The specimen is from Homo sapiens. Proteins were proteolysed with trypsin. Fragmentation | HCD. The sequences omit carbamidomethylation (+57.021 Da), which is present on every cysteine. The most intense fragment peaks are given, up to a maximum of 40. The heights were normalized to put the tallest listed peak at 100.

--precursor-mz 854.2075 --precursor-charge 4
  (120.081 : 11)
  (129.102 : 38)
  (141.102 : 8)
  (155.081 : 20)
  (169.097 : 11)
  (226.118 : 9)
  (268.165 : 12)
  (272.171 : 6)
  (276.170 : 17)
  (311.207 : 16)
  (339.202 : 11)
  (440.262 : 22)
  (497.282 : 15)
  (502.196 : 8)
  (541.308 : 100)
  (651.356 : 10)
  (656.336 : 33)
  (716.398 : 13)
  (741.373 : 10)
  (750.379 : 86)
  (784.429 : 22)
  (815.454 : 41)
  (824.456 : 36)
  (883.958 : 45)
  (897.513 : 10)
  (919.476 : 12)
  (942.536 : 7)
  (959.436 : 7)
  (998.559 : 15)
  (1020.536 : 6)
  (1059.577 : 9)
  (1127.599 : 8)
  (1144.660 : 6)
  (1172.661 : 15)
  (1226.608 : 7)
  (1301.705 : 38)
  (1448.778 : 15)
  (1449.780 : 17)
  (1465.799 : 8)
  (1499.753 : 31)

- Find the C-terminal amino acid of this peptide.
  Arginine, i.e. R.

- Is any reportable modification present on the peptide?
  Nope.

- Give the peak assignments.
  541.308 [y_5], 750.379 [y_14^2], 883.958 [y_17^2], 815.454 [b_7], 1301.705 [b_11], 824.456 [b_14^2], 656.336 [y_6], 1499.753 [y_14], 440.262 [y_4], 784.429 [y_7], 155.081 [internal PG], 1449.780 [b_12+i], 276.170 [internal FK], 1448.778 [b_12], 998.559 [y_9], 1172.661 [b_10], 268.165 [internal PGI], 919.476 [y_18^2], 120.081 [imm(F)], 169.097 [b_2], 339.202 [internal APGI], 651.356 [b_11^2], 741.373 [y_14-H2O^2], 897.513 [y_8], 226.118 [internal APG], 1059.577 [b_9], 141.102 [a_2], 1127.599 [y_10], 502.196 [internal PSGME], 272.171 [y_2]

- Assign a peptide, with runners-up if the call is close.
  {"APIFMRVPFLEFKAPGIPSGMETLKDTPAPR": 0.99}

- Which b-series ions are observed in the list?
  b2, b7, b9, b10, b11, b12 and b14.

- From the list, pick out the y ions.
  y2, y4, y5, y6, y7, y8, y9, y10, y14, y17 and y18.